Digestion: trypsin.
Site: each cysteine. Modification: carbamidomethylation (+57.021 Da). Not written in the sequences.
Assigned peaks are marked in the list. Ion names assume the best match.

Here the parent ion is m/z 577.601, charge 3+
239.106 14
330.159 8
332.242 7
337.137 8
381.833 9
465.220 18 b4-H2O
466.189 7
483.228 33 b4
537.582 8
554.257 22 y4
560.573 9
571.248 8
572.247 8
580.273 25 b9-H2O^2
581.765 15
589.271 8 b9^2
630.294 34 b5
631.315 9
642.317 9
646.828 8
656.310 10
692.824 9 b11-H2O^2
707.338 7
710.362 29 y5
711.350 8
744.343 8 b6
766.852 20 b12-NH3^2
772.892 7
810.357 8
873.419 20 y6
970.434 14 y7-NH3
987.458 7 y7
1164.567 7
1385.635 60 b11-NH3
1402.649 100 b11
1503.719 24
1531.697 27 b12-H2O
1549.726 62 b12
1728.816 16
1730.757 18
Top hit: HTPFFNNYRPQFY (99%)
Monoisotopic mass: 1729.8001 Da; Bond coverage: 8 of 12; Stretches of unproven order: H1-F4, P10-Q11